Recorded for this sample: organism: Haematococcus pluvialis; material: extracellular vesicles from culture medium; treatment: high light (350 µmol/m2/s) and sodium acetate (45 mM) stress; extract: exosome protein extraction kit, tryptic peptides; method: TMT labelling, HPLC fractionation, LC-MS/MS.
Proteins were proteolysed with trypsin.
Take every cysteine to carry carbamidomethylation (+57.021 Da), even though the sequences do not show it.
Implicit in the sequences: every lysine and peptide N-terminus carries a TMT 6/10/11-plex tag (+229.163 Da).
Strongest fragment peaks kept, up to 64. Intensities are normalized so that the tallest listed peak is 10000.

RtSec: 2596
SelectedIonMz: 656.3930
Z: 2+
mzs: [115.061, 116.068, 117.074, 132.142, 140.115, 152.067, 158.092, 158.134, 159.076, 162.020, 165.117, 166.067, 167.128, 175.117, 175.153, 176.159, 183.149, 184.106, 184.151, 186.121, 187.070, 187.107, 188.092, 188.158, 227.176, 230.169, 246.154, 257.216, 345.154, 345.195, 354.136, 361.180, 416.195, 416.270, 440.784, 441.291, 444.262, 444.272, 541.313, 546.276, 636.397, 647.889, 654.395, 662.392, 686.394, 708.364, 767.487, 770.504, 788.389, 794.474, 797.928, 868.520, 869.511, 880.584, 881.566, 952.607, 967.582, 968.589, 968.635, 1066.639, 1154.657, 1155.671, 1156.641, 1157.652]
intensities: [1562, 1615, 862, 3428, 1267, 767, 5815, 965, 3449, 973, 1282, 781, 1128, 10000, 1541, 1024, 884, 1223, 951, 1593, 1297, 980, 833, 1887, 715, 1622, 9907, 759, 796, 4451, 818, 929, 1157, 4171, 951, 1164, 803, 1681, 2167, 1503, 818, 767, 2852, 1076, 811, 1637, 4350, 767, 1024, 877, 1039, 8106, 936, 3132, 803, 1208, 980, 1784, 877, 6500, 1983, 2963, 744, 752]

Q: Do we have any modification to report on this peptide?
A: None to report.

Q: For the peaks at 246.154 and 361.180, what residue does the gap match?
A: Peak-to-peak difference 115.026; matches aspartate (D), residue mass 115.027.

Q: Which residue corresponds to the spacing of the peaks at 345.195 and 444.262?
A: The gap comes to 99.067. The residue that fits is valine (V), residue mass 99.068.

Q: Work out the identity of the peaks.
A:
mz,ion
158.092,y1-NH3
159.076,internal AD-CO
175.117,y1
187.070,internal AD
227.176,internal IL
230.169,intact tag
246.154,y2
345.195,b1
361.180,y3
416.270,a2
444.262,b2
541.313,b3
636.397,b4-H2O
647.889,precursor-NH3²⁺
654.395,b4
767.487,b5
868.520,y8
967.582,y9
1066.639,b8

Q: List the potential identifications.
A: DVPILLADAR (99%)

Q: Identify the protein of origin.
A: Golgi SNAP receptor complex member 1-2 (HaLaN_18005, A0A699ZQZ5, Haematococcus lacustris), residues 432 to 441.